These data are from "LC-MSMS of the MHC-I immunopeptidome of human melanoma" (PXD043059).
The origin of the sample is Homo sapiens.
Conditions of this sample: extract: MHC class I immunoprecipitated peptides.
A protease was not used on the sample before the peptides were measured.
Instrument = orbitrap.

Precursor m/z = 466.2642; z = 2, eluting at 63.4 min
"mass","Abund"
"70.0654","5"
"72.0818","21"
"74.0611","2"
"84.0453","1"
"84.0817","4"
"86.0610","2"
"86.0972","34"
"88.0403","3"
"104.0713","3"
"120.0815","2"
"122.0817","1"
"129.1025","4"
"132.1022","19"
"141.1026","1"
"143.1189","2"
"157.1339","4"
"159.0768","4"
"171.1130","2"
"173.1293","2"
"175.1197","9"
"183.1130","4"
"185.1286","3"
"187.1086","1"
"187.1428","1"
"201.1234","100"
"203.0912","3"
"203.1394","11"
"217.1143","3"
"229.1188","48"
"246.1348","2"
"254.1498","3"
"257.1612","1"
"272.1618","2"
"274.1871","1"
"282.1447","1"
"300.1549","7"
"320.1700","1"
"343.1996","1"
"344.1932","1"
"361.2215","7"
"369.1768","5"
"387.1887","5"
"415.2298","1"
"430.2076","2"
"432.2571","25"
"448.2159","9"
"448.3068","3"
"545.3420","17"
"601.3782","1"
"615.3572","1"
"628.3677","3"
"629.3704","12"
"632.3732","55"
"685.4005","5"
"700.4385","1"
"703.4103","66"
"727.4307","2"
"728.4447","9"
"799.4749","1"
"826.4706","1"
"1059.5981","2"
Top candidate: DLASLASVR
Reliability: secure
Formula: C39H70N12O14 | Calculated monoisotopic mass: 930.5134 Da | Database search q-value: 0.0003
Fragment matches: 175.1197 = y1; 274.1871 = y2; 361.2215 = y3; 432.2571 = y4; 545.3420 = y5; 632.3732 = y6; 703.4103 = y7; 229.1188 = b2; 300.1549 = b3; 387.1887 = b4; 257.1612 = y2-NH3; 344.1932 = y3-NH3; 415.2298 = y4-NH3; 685.4005 = y7-H2O; 799.4749 = y8-NH3; 282.1447 = b3-H2O; 369.1768 = b4-H2O; 88.0403 = a1; 201.1234 = a2; 272.1618 = a3; 157.1339 = int LA-CO; 159.0768 = int AS; 185.1286 = int LA; 187.1086 = int SV; 343.1996 = int ASLA; 72.0818 = imm(V); 86.0972 = imm(L/I)